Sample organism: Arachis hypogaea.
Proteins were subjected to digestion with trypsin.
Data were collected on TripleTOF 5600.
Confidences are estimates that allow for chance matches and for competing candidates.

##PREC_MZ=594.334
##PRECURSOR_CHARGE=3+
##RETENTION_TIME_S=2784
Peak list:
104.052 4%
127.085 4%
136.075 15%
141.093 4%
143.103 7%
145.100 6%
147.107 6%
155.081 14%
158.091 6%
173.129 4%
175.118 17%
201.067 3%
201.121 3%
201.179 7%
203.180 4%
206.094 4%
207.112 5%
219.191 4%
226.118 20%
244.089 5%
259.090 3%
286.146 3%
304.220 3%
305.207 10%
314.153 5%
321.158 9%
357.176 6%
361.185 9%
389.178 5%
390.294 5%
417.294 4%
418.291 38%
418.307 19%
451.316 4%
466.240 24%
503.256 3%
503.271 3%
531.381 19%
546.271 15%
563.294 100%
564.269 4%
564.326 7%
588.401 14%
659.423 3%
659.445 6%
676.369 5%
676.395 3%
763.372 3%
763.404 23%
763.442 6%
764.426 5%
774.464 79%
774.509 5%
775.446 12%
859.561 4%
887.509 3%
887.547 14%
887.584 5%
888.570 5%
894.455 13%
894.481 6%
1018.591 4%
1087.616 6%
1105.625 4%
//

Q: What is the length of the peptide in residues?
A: Peptide length = 14 residues.

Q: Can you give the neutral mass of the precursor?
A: 1779.980 Da, where the mass equals 3 times (m/z − 1.00728).

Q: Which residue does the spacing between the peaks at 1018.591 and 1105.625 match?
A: It works out to 87.034, which fits serine (S) (residue mass 87.032).

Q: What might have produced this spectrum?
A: [iTRAQ8plex]-LLGADLMSIPGAYR
ID confidence: 99%
Alternatives: none close

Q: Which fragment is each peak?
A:
ion	m/z
y1	175.118
y4	466.240
y5	563.294
y6	676.369
y7	763.404
y8	894.455
b1	418.291
b2	531.381
b3	588.401
b4	659.445
b5	774.464
b6	887.547
b7	1018.591
b8	1105.625
y1-17	158.091
y2-17	321.158
y5-17	546.271
b8-18	1087.616
int PG-28	127.085
int PG	155.081
int SI-28	173.129
int SI	201.121
int PGA	226.118
int LGAD	357.176
immonium M	104.052
immonium Y	136.075